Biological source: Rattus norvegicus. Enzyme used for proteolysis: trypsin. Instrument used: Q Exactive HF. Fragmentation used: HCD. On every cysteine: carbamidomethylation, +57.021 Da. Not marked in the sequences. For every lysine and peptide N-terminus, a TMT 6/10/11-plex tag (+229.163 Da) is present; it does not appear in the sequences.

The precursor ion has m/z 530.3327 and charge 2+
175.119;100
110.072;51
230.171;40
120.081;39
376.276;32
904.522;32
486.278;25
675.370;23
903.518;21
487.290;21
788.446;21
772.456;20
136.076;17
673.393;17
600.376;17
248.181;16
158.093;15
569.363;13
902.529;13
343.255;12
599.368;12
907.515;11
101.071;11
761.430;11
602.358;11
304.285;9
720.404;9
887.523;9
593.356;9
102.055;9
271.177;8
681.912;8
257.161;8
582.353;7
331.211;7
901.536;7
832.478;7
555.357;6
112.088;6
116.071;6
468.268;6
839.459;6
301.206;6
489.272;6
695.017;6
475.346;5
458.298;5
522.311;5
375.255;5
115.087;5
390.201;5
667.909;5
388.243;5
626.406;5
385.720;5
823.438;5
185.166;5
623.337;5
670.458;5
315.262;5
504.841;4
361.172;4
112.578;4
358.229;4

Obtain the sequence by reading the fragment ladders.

In neutral form, the 2+ precursor at m/z 530.3327 has a mass of 1058.651 Da.

b series | from N-terminus | start H+ (1.007):
b1 390.201: +389.194 = C(+57.02) with the terminal +229.16
b2 489.272: +99.071 = V
b3 602.358: +113.086 = L/I
b4 673.393: +71.035 = A
b5 772.456: +99.063 = V
From the final b ion to the whole peptide (MH+ minus water): 269.19 = a gap that could be L/I + R

These singly charged ions give only part of the sequence: CVLAV<269.19>. L stands for leucine or isoleucine, which have the same mass.

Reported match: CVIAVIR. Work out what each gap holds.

IR weighs 269.185, for the gap of 269.19.
The peptide's calculated mass is 1058.647 Da.

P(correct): 95%
Annotation: 112.088 imm R-NH3, 158.093 y1-NH3, 175.119 y1, 230.171 intact tag, 271.177 y2-NH3, 390.201 b1, 489.272 b2, 602.358 b3, 670.458 y6, 673.393 b4, 772.456 b5